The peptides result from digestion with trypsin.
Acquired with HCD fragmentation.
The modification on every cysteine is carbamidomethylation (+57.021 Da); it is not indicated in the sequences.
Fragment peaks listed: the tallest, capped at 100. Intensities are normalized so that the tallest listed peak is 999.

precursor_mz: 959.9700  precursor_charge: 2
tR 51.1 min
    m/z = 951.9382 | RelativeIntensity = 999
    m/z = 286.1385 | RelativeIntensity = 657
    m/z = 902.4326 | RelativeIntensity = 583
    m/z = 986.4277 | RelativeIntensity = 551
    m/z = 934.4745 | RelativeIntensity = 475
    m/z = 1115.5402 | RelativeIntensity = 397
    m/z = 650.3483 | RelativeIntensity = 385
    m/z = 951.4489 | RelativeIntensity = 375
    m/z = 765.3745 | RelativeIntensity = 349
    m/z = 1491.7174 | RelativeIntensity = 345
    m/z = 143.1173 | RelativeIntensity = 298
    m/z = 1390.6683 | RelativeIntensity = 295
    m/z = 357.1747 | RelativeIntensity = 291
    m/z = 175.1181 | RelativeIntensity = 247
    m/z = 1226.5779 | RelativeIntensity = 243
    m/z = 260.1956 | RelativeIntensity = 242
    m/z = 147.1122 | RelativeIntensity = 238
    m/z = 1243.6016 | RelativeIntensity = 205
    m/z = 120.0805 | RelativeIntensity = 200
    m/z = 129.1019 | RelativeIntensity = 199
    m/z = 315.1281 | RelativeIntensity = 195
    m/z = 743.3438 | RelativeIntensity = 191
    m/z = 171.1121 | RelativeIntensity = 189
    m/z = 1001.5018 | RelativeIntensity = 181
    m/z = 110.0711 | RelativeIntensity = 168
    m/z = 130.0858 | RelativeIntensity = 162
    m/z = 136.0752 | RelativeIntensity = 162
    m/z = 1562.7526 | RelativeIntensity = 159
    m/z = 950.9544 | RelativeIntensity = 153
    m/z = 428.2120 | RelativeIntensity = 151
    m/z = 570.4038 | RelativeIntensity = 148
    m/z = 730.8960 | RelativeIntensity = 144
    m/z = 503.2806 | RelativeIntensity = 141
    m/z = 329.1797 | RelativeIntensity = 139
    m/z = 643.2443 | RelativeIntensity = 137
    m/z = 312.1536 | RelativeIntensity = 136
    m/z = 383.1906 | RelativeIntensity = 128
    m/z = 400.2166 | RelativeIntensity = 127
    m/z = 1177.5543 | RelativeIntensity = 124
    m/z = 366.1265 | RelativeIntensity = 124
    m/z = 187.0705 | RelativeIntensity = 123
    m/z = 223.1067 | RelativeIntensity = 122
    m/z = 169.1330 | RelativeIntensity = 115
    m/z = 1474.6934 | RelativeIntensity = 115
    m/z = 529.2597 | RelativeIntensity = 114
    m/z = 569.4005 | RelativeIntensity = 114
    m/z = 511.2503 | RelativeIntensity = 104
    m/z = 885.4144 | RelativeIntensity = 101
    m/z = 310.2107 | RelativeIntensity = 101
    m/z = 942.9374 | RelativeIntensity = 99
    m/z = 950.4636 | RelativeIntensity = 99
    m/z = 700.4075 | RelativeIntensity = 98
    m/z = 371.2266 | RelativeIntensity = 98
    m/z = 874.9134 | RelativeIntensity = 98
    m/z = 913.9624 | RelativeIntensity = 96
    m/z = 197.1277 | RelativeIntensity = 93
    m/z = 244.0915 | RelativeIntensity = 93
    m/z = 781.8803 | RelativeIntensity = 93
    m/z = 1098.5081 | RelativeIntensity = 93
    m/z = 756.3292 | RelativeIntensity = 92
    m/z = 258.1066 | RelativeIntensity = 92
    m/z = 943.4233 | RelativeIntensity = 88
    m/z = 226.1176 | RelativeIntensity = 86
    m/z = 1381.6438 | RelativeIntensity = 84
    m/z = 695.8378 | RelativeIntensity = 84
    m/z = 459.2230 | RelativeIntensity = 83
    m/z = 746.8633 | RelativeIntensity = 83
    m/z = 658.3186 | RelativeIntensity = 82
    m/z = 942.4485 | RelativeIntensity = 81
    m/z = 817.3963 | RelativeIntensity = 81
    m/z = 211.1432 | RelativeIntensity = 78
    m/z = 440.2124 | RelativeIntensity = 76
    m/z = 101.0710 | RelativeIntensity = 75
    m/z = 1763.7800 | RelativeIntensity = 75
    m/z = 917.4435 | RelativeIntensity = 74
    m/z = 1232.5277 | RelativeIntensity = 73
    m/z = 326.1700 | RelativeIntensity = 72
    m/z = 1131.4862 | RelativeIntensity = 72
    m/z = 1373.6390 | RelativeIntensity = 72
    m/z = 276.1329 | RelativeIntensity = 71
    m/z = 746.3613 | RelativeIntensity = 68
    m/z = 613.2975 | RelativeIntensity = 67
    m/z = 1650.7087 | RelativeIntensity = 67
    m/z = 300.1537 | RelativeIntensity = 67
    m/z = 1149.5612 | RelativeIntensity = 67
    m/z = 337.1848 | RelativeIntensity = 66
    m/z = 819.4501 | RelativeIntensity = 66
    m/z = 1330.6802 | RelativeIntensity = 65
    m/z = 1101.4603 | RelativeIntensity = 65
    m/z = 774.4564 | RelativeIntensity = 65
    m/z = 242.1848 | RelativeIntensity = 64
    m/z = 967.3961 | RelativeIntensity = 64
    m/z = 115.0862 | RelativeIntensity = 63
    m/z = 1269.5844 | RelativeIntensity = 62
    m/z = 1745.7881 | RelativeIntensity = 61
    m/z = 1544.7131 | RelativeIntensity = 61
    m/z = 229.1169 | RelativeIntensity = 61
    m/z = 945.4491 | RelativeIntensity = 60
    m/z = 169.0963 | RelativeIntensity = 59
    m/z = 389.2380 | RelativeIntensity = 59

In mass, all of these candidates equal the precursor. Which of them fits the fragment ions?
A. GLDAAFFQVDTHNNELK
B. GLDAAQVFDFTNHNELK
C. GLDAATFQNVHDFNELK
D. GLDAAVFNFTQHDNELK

(C)
Matched b and y fragment ions: 14 for A, 15 for B, 24 for C and 14 for D.

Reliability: strong
Identified fragments:
ion	m/z
immonium Q	101.07
immonium H	110.07
immonium F	120.08
y1-18	129.10
y1-17	130.09
a2	143.12
y1	147.11
b2	171.11
int. DA	187.07
int. LD	229.12
y2-18	242.18
int. NE	244.09
int. DAA	258.11
y2	260.20
int. FQ	276.13
b3	286.14
int. LDA	300.15
a4	329.18
b4	357.17
y3-18	371.23
y3	389.24
a5	400.22
b5	428.21
y4	503.28
b6-18	511.25
b6	529.26
y10-18^2	613.30
y5	650.35
b7-18	658.32
y11^2	695.84
y12^2	746.36
y12^2 isotope	746.86
y6	765.37
y13^2	781.88
y14^2	817.40
y15^2	874.91
y7-17	885.41
y7	902.43
prec-18^2	950.95
prec-17^2	951.45
y8	1001.50
y9-17	1098.51
y9	1115.54
y10-17	1226.58
y10	1243.60
b12	1269.58
y11-17	1373.64
y11	1390.67
y12-17	1474.69
y12	1491.72
y13	1562.75